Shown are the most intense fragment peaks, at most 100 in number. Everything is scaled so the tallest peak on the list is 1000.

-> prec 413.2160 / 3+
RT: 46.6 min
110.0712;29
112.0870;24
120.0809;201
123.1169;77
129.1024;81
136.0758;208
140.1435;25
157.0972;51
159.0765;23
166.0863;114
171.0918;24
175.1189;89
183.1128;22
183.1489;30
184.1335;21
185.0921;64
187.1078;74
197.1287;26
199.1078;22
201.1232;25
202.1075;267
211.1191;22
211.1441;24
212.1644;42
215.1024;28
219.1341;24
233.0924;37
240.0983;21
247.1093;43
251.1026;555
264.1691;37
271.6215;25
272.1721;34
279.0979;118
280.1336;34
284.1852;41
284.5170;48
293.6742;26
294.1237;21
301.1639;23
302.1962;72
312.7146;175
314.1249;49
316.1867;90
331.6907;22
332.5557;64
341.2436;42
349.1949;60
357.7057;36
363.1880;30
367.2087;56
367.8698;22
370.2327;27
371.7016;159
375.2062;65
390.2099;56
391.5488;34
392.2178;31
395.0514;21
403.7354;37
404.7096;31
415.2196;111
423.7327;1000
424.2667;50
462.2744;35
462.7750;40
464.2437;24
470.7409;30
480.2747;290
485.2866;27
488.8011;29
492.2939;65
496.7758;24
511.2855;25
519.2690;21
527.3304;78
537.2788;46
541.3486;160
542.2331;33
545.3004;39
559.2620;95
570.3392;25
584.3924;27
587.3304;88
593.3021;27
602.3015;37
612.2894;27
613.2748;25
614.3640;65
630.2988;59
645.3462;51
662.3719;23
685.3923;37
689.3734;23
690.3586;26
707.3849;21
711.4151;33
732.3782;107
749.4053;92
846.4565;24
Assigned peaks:
175.12: y1
272.17: y2
662.37: y5
331.69: y5(2+)
749.41: y6
375.21: y6(2+)
846.46: y7
423.73: y7(2+)
480.27: y8(2+)
279.10: b2
645.35: y5-NH3
732.38: y6-NH3
415.22: y7-NH3(2+)
251.10: a2
157.10: internal-PS-CO
183.15: internal-LP-CO
185.09: internal-PS
211.14: internal-LP
112.09: Imm-R-NH3
136.08: Imm-Y
Best hit: DYLPSYARPR
Match probability: 99%
Lower-ranked matches: none close
Modified residues: none
Elemental formula: C56H84N16O16
Calculated mass: 1236.6251 Da
Matched intensity: 43%
Species: Homo sapiens
Measured neutral mass: 1236.626 Da

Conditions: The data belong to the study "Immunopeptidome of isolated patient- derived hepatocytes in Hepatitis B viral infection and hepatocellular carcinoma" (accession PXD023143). Species: Homo sapiens. Recorded for this sample: extract: HLA-I bound peptides (immunoprecipitation). The spectra come from peptides that were not subjected to protease digestion. Spectra from Orbitrap Fusion Lumos, fragmentation method HCD.